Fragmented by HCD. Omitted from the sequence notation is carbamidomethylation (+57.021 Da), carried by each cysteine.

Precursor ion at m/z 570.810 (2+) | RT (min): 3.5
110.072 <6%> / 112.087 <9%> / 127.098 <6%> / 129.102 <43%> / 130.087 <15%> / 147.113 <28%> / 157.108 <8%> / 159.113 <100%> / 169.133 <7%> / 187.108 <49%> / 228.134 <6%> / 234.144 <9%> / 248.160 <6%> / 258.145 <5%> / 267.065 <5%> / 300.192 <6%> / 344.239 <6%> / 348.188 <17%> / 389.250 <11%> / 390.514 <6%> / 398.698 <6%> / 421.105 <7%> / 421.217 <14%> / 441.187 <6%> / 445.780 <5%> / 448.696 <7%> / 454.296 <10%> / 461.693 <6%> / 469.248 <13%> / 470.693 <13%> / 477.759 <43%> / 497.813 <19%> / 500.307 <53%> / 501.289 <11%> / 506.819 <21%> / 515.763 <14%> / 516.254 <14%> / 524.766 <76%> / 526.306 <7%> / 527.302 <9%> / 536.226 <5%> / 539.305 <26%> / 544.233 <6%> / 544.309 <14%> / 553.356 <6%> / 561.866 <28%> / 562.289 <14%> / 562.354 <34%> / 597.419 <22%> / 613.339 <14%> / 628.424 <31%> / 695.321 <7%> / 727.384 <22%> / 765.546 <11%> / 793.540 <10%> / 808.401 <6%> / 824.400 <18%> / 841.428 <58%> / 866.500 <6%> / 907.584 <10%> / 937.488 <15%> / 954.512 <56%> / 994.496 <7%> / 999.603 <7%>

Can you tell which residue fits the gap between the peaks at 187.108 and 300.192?
Here the gap is 113.084, a match for leucine or isoleucine (L/I) with its residue mass of 113.084.

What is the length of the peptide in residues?
Length: 10 residues.

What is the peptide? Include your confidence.
SVINNSHNKK - 99%

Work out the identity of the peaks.
- imm H, 110.072
- y(1)-H2O, 129.102
- y(1)-NH3, 130.087
- y(1), 147.113
- a(2), 159.113
- b(2), 187.108
- internal IN, 228.134
- b(3), 300.192
- y(3), 389.250
- y(7)^2, 421.217
- y(8)-NH3^2, 469.248
- y(8)^2, 477.759
- y(4), 526.306
- y(5), 613.339
- y(6), 727.384
- y(7)-NH3, 824.400
- y(7), 841.428
- y(8)-NH3, 937.488
- y(8), 954.512

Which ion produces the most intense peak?
m/z: 159.113 | Ion: a(2) | Description: the first 2 residues (SV), charge 1+, minus CO

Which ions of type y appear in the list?
y1, y3, y4, y5, y6, y7 and y8.

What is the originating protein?
Sister chromatid cohesion protein PDS5 homolog A (PDS5A, Q29RF7), residues 173 to 182.